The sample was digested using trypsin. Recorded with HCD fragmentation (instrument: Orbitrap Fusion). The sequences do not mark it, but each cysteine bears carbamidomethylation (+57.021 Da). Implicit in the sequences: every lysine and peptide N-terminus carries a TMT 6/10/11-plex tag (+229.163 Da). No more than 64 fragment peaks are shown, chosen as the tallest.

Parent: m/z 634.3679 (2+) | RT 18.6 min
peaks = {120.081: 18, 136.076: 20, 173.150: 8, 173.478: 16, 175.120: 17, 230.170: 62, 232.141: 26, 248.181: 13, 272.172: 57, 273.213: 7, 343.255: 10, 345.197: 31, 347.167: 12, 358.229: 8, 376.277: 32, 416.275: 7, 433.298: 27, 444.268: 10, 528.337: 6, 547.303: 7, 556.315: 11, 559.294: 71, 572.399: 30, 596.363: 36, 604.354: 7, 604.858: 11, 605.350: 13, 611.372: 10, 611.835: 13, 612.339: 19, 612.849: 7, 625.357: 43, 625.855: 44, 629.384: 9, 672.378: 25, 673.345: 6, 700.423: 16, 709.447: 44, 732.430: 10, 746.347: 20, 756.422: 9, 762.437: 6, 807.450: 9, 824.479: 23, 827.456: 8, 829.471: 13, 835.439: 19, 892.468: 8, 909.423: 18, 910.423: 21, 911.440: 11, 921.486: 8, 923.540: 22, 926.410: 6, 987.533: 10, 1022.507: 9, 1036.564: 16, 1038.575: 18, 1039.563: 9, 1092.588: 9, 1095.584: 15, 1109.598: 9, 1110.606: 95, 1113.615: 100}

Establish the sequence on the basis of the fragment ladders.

Neutral mass 1266.721 Da (precursor m/z 634.3679, 2+).

y series, C-terminal residue first, counted from water plus a proton (19.018):
y1 376.277: +357.259 = K(+229.16)
y2 433.298: +57.021 = G
y3 596.363: +163.065 = Y
y4 709.447: +113.084 = L/I
y5 824.479: +115.032 = D
y6 923.540: +99.061 = V
From: last y ion; to: whole peptide (MH+); difference: 344.19 = D with the terminal +229.16

Reading from the N-terminal end, the b series starts at a proton (1.007):
b1 345.197: +344.190 = D with the terminal +229.16
b2 444.268: +99.071 = V
b3 559.294: +115.026 = D
b4 672.378: +113.084 = L/I
b5 835.439: +163.061 = Y
b6 892.468: +57.029 = G
Mass difference, last b ion to MH+ minus H2O: 357.25 = K(+229.16)

So the match is DVDIYGK, and its mass works out to 1266.723 Da. Caveat: nothing in these steps tells L from I.

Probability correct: 0.99
Fragment ions:
  136.076 immonium Y
  230.170 tag ion
  345.197 b1
  376.277 y1
  416.275 a2
  433.298 y2
  444.268 b2
  559.294 b3
  596.363 y3
  625.357 parent-H2O++
  625.855 parent-NH3++
  672.378 b4
  709.447 y4
  807.450 y5-NH3
  824.479 y5
  835.439 b5
  892.468 b6
  923.540 y6